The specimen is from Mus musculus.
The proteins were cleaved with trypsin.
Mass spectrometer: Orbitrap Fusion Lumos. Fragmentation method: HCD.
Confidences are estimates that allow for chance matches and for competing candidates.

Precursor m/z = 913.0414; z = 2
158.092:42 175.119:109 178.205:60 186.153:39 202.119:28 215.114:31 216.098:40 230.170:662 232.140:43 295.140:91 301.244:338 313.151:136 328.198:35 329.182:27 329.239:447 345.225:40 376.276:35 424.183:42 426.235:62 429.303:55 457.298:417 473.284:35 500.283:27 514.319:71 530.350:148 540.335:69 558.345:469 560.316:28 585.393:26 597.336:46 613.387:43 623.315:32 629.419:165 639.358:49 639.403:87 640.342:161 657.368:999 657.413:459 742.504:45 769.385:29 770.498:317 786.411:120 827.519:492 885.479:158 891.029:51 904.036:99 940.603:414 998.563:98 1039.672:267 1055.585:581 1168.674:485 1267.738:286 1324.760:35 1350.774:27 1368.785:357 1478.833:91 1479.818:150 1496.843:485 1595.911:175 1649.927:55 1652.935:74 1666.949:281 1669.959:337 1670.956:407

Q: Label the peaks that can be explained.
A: {"y(1)": 175.119, "y(2)": 232.140, "y(3)": 345.225, "y(4)": 473.284, "y(5)": 560.316, "y(6)": 657.368, "y(7)": 786.411, "y(8)": 885.479, "y(9)": 998.563, "y(10)": 1055.585, "y(11)": 1168.674, "y(12)": 1267.738, "y(13)": 1368.785, "y(14)": 1496.843, "b(1)": 329.239, "b(2)": 457.298, "b(3)": 558.345, "b(4)": 657.413, "b(5)": 770.498, "b(6)": 827.519, "b(7)": 940.603, "b(8)": 1039.672, "y(1)-NH3": 158.092, "y(2)-NH3": 215.114, "y(3)-NH3": 328.198, "y(6)-H2O": 639.358, "y(6)-NH3": 640.342, "y(7)-NH3": 769.385, "y(13)-H2O": 1350.774, "y(14)-H2O": 1478.833, "y(14)-NH3": 1479.818, "b(3)-H2O": 540.335, "b(4)-H2O": 639.403, "a(1)": 301.244, "a(2)": 429.303, "a(3)": 530.350, "a(4)": 629.419, "a(5)": 742.504, "p-H2O(2+)": 904.036, "int. SQ": 216.098, "int. PSQ-H2O": 295.140, "int. PSQ": 313.151, "int. QTV": 329.182, "int. PSQL": 426.235, "intact tag": 230.170}

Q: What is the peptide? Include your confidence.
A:
1. (+229.16)-VQTVLGLVEPSQLGR 0.99

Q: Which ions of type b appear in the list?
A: b1, b2, b3, b4, b5, b6, b7 and b8.

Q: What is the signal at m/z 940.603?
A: m/z 940.603 corresponds to b(7), i.e. the first 7 residues (VQTVLGL), charge 1+.